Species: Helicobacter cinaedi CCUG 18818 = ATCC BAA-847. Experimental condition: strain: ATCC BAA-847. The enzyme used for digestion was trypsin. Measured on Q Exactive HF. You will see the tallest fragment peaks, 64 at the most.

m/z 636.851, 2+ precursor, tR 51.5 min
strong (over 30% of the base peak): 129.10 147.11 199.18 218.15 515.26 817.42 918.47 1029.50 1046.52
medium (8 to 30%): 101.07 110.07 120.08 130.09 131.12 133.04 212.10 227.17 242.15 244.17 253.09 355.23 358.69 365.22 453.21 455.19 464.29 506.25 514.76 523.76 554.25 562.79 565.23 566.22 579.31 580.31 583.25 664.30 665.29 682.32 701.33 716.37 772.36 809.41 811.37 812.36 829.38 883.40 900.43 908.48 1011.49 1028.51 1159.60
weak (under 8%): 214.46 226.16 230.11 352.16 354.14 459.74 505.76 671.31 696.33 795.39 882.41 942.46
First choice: ILQTTHDVFAK
Confidence: 99%
Not ruled out: none in contention
Calculated mass: 1271.6874 Da
Intensity explained: 73%
Bond coverage: 10 of 10
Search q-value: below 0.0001
From protein: Aspartate-semialdehyde dehydrogenase (asd, A0AAI8QGU1)
Position in protein: 55-65
Organism: Helicobacter cinaedi
Precursor neutral mass: 1271.687 Da
Residues whose order the peaks leave open: none
Ions assigned:
ion	m/z
immonium Q	101.07
immonium H	110.07
immonium F	120.08
y1-18	129.10
y1-17	130.09
y1	147.11
a2	199.18
internal QT-18	212.10
y2	218.15
b2	227.17
internal QT	230.11
internal LQ	242.15
internal HD	253.09
internal HDV	352.16
internal THD	354.14
b3	355.23
y6^2	358.69
y3	365.22
internal THDV	453.21
internal TTHD	455.19
y8^2	459.74
y4	464.29
y9-18^2	514.76
y9-17^2	515.26
y9^2	523.76
y5	579.31
y10^2	580.31
y6	716.37
b7	809.41
y7	817.42
b8	908.48
y8	918.47
y9-18	1028.51
y9-17	1029.50
y9	1046.52
y10	1159.60